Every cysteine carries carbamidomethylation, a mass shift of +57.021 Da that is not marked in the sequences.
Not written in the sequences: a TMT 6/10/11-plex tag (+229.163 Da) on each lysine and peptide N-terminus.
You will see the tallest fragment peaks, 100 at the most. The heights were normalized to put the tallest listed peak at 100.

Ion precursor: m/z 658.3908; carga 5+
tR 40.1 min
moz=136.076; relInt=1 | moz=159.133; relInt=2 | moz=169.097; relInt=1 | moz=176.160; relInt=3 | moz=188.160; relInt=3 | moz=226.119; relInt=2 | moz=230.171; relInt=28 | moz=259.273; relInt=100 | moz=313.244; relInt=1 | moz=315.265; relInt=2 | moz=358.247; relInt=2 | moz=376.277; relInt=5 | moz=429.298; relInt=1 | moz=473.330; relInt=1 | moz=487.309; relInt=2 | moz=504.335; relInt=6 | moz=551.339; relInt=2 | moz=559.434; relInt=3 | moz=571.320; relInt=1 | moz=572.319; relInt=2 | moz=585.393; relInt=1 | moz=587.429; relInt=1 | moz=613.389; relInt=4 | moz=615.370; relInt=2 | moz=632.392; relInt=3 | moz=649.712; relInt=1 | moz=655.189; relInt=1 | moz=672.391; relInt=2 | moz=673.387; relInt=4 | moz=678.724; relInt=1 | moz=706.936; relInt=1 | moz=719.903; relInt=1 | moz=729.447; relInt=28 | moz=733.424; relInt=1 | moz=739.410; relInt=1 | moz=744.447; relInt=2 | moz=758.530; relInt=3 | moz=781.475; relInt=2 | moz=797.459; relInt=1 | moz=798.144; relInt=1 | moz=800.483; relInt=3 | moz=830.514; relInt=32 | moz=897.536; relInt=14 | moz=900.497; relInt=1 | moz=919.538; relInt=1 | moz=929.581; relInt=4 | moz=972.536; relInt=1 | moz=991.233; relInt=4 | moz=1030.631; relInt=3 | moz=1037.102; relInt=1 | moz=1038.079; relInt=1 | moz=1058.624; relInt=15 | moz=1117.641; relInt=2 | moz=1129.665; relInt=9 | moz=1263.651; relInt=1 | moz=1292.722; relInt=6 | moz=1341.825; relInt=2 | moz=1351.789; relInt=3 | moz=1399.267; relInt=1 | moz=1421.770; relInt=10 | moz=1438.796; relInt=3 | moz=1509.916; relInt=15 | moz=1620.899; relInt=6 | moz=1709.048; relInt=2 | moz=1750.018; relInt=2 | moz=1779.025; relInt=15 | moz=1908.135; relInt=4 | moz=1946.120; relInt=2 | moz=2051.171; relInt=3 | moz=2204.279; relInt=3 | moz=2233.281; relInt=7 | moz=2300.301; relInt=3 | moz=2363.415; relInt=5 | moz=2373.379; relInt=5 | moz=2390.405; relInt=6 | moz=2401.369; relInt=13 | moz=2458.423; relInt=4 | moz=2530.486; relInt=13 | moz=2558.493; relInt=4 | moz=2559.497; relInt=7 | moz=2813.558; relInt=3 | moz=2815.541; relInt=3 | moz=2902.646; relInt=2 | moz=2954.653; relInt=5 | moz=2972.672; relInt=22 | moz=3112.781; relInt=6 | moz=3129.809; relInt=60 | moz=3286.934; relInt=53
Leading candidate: KQDVEAYEKPASKPAPQQK
P(correct): 0.99
Not ruled out: none
Formula: C134[13C]20H252N31[15N]5O41 | Monoisotopic mass: 3286.9263 Da | Intensity explained: 38% | Backbone bonds with an ion: 18 of 18 | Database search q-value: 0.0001 | Protein match: Dihydrolipoyllysine-residue succinyltransferase component of 2-oxoglutarate dehydrogenase complex (odhB, P16263) | Species: Bacillus subtilis | Measured neutral mass: 3286.918 Da | Residues the ladder does not order: none
Annotated peaks: immonium Y (136.076) | tag ion (230.171) | b2++ (358.247) | y1 (376.277) | y2-NH3 (487.309) | y2 (504.335) | a1 (559.434) | b1 (587.429) | internal KPAS (613.389) | y3-NH3 (615.370) | y3 (632.392) | b11+++ (649.712) | b12+++ (678.724) | y9++ (706.936) | y4 (729.447) | internal PASKPA (781.475) | y5 (800.483) | b3 (830.514) | y6 (897.536) | b4 (929.581) | a5 (1030.631) | b5 (1058.624) | b6 (1129.665) | b7 (1292.722) | y8 (1341.825) | b8 (1421.770) | y10 (1509.916) | b9 (1779.025) | b13-H2O (2373.379) | y16 (2458.423) | b15 (2559.497)

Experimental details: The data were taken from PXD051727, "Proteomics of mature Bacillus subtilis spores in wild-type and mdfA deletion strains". Sample species: Bacillus subtilis PY79. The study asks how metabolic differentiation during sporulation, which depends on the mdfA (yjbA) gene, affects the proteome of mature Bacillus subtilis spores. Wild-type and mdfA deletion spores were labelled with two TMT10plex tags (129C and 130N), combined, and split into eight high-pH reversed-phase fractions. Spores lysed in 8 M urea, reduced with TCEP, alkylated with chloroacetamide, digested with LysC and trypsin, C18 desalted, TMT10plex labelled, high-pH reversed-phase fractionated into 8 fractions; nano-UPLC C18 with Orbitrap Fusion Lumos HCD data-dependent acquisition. The sample: strain: PY79; material: mature spores; extract: high pH reversed-phase peptide fraction; fraction: 5. Digestion was done with trypsin.